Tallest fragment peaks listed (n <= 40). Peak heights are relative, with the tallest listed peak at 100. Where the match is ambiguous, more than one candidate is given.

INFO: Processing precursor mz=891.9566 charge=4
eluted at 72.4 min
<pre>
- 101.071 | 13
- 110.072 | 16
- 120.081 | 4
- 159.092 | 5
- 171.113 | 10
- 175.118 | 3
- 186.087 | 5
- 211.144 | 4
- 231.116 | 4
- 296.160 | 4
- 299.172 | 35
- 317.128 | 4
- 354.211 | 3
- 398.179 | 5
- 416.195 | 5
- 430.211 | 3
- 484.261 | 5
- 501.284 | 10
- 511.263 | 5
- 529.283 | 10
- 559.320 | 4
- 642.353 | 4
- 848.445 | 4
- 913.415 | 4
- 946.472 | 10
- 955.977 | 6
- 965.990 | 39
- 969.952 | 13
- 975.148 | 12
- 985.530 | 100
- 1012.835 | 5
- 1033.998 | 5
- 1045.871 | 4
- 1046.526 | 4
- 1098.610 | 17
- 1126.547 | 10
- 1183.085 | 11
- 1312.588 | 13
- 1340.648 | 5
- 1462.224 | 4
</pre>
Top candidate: LGQMVLSGVDTVLGKSEEWADNHLPLTDAELAR (0.90)
Modified residues: none | Precursor mass error: +1.2 ppm | Protein: Perilipin-3 (PLIN3, O60664) | Protein positions: 181-213 | Precursor neutral mass: 3563.797 Da | Order not shown by the fragments: L1-G2, S7-V9, D10-V12, G14-K15, S16-H23, P25-D28, A29-A32
Fragment matches: 101.071 = immonium Q, 110.072 = immonium H, 159.092 = immonium W, 171.113 = b2, 175.118 = y1, 186.087 = int GQ, 211.144 = int LP, 231.116 = int MV, 299.172 = b3, 317.128 = int GQM, 416.195 = int GQMV, 430.211 = b4, 484.261 = y9-H2O^2, 501.284 = a5, 511.263 = b5-H2O, 529.283 = b5, 559.320 = y5, 642.353 = b6, 975.148 = y27^3, 985.530 = y9, 1012.835 = y28^3, 1033.998 = y18^2, 1045.871 = y29^3, 1098.610 = y10, 1126.547 = y20^2, 1183.085 = y21^2, 1340.648 = y24^2, 1462.224 = y27^2

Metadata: The sample under study is from Homo sapiens. Proteolysis: trypsin. MS used: Q Exactive HF.